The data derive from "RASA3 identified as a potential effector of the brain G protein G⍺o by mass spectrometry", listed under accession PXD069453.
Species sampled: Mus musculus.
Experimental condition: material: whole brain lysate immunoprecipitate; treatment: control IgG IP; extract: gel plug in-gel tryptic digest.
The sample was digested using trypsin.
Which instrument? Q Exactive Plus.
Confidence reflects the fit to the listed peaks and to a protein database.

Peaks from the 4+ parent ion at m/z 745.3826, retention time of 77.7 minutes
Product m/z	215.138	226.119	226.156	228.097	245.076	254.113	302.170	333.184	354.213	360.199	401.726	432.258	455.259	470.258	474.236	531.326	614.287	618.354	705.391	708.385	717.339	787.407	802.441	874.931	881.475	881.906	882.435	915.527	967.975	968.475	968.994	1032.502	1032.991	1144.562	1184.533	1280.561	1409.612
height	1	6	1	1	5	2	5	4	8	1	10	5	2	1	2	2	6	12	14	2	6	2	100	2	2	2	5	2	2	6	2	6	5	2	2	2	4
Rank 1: SITPQKPEPKPETGSGNADEIPSSVVASR, good
Mods: none
Monoisotopic mass: 2977.4993 Da
Intensity explained: 79%
Bonds covered: 11 of 28
Source protein: Oligophrenin-1 (Ophn1, Q99J31)
Location: 751-779
Organism: Mus musculus
Order not fixed by the main ion series: S1-T3, P4-E8, P9-N17, A18-D19, A27-R29
Peak assignments: 802.441: y8, 705.391: y7, 618.354: y6, 401.726: y8++, 354.213: PQK internal, 1032.502: b20++, 226.119: PQ internal, 302.170: b3, 245.076: DE internal, 432.258: y4, 333.184: y3, 881.475: b8, 915.527: y9, 967.975: b19++, 455.259: TPQK internal, 874.931: b17++, 531.326: y5, 708.385: b13-H2O++, 215.138: IT internal, 226.156: KP internal